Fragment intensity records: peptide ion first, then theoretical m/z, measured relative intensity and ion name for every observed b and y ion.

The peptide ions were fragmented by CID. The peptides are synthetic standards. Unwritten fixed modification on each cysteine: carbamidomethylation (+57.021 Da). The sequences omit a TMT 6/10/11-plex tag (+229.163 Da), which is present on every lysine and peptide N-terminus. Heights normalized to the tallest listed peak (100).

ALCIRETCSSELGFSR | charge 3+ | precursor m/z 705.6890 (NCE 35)
262.151 : 2 [y2+]; 301.207 : 11 [b1+];
354.687 : 1 [y6++]; 398.203 : 2 [y7++];
409.219 : 4 [y3+]; 414.291 : 13 [b2+];
422.257 : 8 [b5++]; 441.719 : 3 [y8++];
466.241 : 15 [y4+]; 486.779 : 12 [b6++];
521.735 : 2 [y9++]; 537.302 : 3 [b7++];
572.259 : 3 [y10++]; 574.322 : 24 [b3+];
579.325 : 69 [y5+]; 617.318 : 9 [b8++];
636.780 : 5 [y11++]; 660.834 : 22 [b9++];
687.406 : 42 [b4+]; 708.367 : 1 [y6+];
714.830 : 5 [y12++]; 768.871 : 100 [b11++];
771.372 : 5 [y13++]; 795.400 : 18 [y7+];
825.413 : 28 [b12++]; 843.507 : 4 [b5+];
851.388 : 13 [y14++]; 853.924 : 90 [b13++];
882.432 : 23 [y8+]; 907.930 : 25 [y15++];
927.458 : 30 [b14++]; 970.974 : 26 [b15++];
972.550 : 14 [b6+]; 1042.462 : 12 [y9+];
1073.598 : 2 [b7+]; 1143.510 : 12 [y10+];
1272.552 : 7 [y11+]

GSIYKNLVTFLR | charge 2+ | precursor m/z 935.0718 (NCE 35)
287.192 : 3 [b1+]; 288.203 : 3 [y2+];
374.224 : 17 [b2+]; 374.739 : 5 [y6++];
431.761 : 8 [y7++]; 435.271 : 12 [y3+];
487.308 : 23 [b3+]; 536.319 : 27 [y4+];
561.340 : 29 [b6++]; 610.390 : 10 [y8++];
617.882 : 55 [b7++]; 635.388 : 21 [y5+];
650.371 : 19 [b4+]; 667.416 : 97 [b8++];
691.922 : 19 [y9++]; 717.940 : 71 [b9++];
748.472 : 39 [y6+]; 791.474 : 88 [b10++];
848.016 : 100 [b11++]; 862.515 : 49 [y7+];
1007.629 : 28 [b5+]; 1121.672 : 33 [b6+];
1219.772 : 31 [y8+]; 1234.756 : 34 [b7+];
1333.824 : 39 [b8+]; 1382.836 : 40 [y9+];
1434.872 : 16 [b9+]; 1495.920 : 9 [y10+];
1581.940 : 16 [b10+]; 1582.952 : 15 [y11+];
1695.025 : 42 [b11+]

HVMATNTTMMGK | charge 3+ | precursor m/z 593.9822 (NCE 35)
282.672 : 2 [y3++]; 334.691 : 1 [b4++];
348.193 : 3 [y4++]; 376.276 : 13 [y1+];
385.215 : 2 [b5++]; 398.717 : 2 [y5++];
433.297 : 100 [y2+]; 442.237 : 8 [b6++];
449.240 : 2 [y6++]; 466.298 : 2 [b2+];
492.760 : 18 [b7++]; 506.262 : 1 [y7++];
543.284 : 18 [b8++]; 556.786 : 1 [y8++];
564.338 : 72 [y3+]; 608.804 : 50 [b9++];
668.375 : 4 [b4+]; 674.325 : 77 [b10++];
695.378 : 29 [y4+]; 702.835 : 20 [b11++];
769.423 : 4 [b5+]; 796.426 : 9 [y5+];
883.466 : 4 [b6+]; 897.474 : 1 [y6+];
984.513 : 2 [b7+]; 1085.561 : 2 [b8+];
1216.602 : 1 [b9+]

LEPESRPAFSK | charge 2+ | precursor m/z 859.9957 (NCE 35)
343.254 : 20 [b1+]; 376.276 : 8 [y1+];
463.308 : 9 [y2+]; 467.787 : 1 [y6++];
471.266 : 23 [b6++]; 472.297 : 62 [b2+];
511.303 : 35 [y7++]; 569.350 : 2 [b3+];
610.376 : 8 [y3+]; 624.351 : 100 [y9++];
628.845 : 1 [b9++]; 672.361 : 5 [b10++];
681.413 : 26 [y4+]; 688.872 : 7 [y10++];
698.392 : 40 [b4+]; 778.466 : 64 [y5+];
785.424 : 5 [b5+]; 934.567 : 3 [y6+];
941.525 : 22 [b6+]; 1021.599 : 56 [y7+];
1038.578 : 1 [b7+]; 1109.615 : 3 [b8+];
1150.642 : 2 [y8+]; 1247.695 : 81 [y9+];
1256.684 : 4 [b9+]; 1343.716 : 3 [b10+];
1376.737 : 16 [y10+]

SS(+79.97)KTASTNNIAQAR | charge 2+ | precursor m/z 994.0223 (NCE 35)
317.202 : 2 [b1+]; 374.215 : 4 [y3+];
393.714 : 3 [y7++]; 444.238 : 2 [y8++];
445.252 : 4 [y4+]; 484.201 : 3 [b2+];
487.754 : 2 [y9++]; 523.273 : 2 [y10++];
558.336 : 8 [y5+]; 601.315 : 2 [b7++];
658.337 : 2 [b8++]; 672.379 : 9 [y6+];
715.358 : 6 [b9++]; 752.426 : 17 [y12++];
771.900 : 5 [b10++]; 786.422 : 18 [y7+];
807.419 : 9 [b11++]; 835.925 : 19 [y13++];
841.458 : 4 [b3+]; 871.448 : 12 [b12++];
887.469 : 100 [y8+]; 906.966 : 15 [b13++];
942.506 : 10 [b4+]; 974.501 : 15 [y9+];
1013.543 : 5 [b5+]; 1045.538 : 11 [y10+];
1100.575 : 3 [b6+]; 1146.586 : 11 [y11+];
1201.623 : 1 [b7+]; 1315.666 : 3 [b8+];
1429.709 : 3 [b9+]; 1503.844 : 9 [y12+];
1542.793 : 3 [b10+]; 1613.830 : 2 [b11+];
1670.842 : 1 [y13+]; 1741.889 : 3 [b12+];
1812.926 : 5 [b13+]

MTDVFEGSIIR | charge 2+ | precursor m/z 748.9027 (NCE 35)
288.203 : 2 [y2+]; 361.211 : 13 [b1+];
401.287 : 1 [y3+]; 462.258 : 6 [b2+];
488.319 : 2 [y4+]; 545.341 : 51 [y5+];
577.285 : 100 [b3+]; 674.383 : 8 [y6+];
676.354 : 26 [b4+]; 821.452 : 15 [y7+];
823.422 : 20 [b5+]; 920.520 : 89 [y8+];
952.465 : 36 [b6+]; 1009.486 : 5 [b7+];
1035.547 : 11 [y9+]; 1096.518 : 15 [b8+];
1136.595 : 26 [y10+]; 1209.602 : 8 [b9+];
1322.686 : 13 [b10+]

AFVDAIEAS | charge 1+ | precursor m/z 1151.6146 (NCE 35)
448.276 : 10 [b2+]; 547.344 : 13 [b3+];
662.371 : 88 [b4+]; 733.408 : 63 [b5+];
846.492 : 76 [b6+]; 975.535 : 100 [b7+];
1046.572 : 84 [b8+]

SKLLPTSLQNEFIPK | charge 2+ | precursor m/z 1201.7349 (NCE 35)
376.276 : 11 [y1+]; 473.328 : 93 [y2+];
586.413 : 6 [y3+]; 593.384 : 3 [b7++];
674.460 : 11 [b2+]; 733.481 : 8 [y4+];
770.977 : 4 [b10++]; 787.544 : 22 [b3+];
835.498 : 12 [b11++]; 862.524 : 3 [y5+];
900.628 : 62 [b4+]; 909.032 : 50 [b12++];
965.574 : 24 [b13++]; 976.567 : 8 [y6+];
997.681 : 4 [b5+]; 1043.637 : 6 [y14++];
1098.729 : 8 [b6+]; 1104.625 : 14 [y7+];
1185.761 : 4 [b7+]; 1217.709 : 3 [y8+];
1298.845 : 12 [b8+]; 1304.741 : 3 [y9+];
1405.789 : 6 [y10+]; 1426.903 : 7 [b9+];
1502.842 : 40 [y11+]; 1540.946 : 6 [b10+];
1615.926 : 12 [y12+]; 1669.989 : 8 [b11+];
1729.010 : 4 [y13+]; 1817.057 : 25 [b12+];
1930.141 : 100 [b13+]

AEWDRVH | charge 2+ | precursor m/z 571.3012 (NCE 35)
255.145 : 7 [y2+]; 301.207 : 10 [b1+];
356.680 : 2 [y5++]; 411.246 : 61 [y3+];
421.201 : 2 [y6++]; 430.250 : 45 [b2+];
444.232 : 100 [b5++]; 493.766 : 60 [b6++];
526.273 : 12 [y4+]; 616.329 : 10 [b3+];
712.353 : 29 [y5+]; 731.356 : 99 [b4+];
841.395 : 14 [y6+]; 887.457 : 8 [b5+];
986.526 : 25 [b6+]

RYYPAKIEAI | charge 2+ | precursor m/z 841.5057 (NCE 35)
386.271 : 4 [b1+]; 549.335 : 2 [b2+];
619.377 : 27 [b6++]; 675.919 : 15 [b7++];
712.398 : 6 [b3+]; 740.440 : 100 [b8++];
775.958 : 25 [b9++]; 802.524 : 4 [y5+];
809.451 : 8 [b4+]; 880.488 : 2 [b5+];
970.613 : 11 [y7+]; 1133.677 : 5 [y8+];
1296.740 : 8 [y9+]